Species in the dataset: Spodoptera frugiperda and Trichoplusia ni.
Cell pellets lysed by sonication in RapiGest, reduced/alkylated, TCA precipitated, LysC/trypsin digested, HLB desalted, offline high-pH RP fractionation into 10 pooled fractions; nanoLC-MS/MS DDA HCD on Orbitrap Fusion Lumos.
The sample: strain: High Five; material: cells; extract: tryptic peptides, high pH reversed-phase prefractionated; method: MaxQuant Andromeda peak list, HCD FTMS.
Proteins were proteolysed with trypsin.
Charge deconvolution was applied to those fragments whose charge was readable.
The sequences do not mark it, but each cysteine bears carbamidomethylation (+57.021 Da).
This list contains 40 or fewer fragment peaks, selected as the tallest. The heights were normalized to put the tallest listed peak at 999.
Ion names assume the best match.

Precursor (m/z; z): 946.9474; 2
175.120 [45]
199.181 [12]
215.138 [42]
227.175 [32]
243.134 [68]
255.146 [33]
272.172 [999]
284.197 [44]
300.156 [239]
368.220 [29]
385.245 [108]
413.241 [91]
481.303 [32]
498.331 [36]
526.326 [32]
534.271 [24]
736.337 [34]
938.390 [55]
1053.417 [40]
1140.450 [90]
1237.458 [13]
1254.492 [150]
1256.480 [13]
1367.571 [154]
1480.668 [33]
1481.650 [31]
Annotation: 175.120 = y1, 199.181 = int(LL-CO), 215.138 = a2, 227.175 = int(LL), 243.134 = b2, 255.146 = y2-NH3, 272.172 = y2, 284.197 = int(GLL), 300.156 = b3, 385.245 = a4, 413.241 = b4, 498.331 = a5, 526.326 = b5, 534.271 = y4, 736.337 = y6, 938.390 = y8, 1053.417 = y9, 1140.450 = y10, 1237.458 = y11-NH3, 1254.492 = y11, 1367.571 = y12, 1480.668 = y13
Sequence: LEGLLLNSDSDSDFDPR
Posterior probability: 0.99
Formula: C80H125N21O32 | Calculated monoisotopic mass: 1891.8800 Da | Precursor error: +0.2 ppm | Matched intensity: 96% | Bond coverage: 12 of 16 | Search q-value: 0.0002 | Measured neutral mass: 1891.880 Da | Stretches of unproven order: L1-E2, S10-D11, S12-D13, F14-D15